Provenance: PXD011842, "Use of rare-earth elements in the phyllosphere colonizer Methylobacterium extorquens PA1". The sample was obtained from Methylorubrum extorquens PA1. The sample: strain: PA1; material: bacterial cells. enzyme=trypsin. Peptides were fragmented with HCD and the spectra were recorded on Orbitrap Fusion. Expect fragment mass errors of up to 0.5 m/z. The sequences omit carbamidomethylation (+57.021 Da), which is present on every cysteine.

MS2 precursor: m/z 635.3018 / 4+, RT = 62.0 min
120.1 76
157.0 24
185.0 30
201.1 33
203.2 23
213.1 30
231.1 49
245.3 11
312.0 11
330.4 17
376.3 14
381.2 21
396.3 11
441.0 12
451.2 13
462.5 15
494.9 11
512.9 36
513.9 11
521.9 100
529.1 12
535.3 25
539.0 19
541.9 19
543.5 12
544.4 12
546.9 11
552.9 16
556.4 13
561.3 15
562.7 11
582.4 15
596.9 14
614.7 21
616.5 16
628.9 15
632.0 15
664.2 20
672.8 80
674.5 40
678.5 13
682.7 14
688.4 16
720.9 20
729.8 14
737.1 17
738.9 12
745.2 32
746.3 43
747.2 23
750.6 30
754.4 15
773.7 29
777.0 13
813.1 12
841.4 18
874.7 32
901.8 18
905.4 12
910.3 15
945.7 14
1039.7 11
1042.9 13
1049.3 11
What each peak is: [(381.2, "y(3) +PHK"), (628.9, "y(12)²⁺"), (672.8, "y(13)²⁺ +S"), (746.3, "y(14)²⁺ +F"), (546.9, "y(15)³⁺ +F"), (231.1, "b(2) +TE"), (213.1, "b(2)-H2O"), (754.4, "b(7)-H2O"), (203.2, "a(2)"), (120.1, "immonium F")]
Best candidate: TEVLEAEEFFSEGQKGSSAMPHK - probable
Theoretical neutral mass: 2537.1744 Da
Precursor error: +1.4 ppm
Intensity explained: 26%
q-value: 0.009
Observed mass: 2537.178 Da
Order not shown by the fragments: T1-E2, V3-E8, E12-M20, P21-K23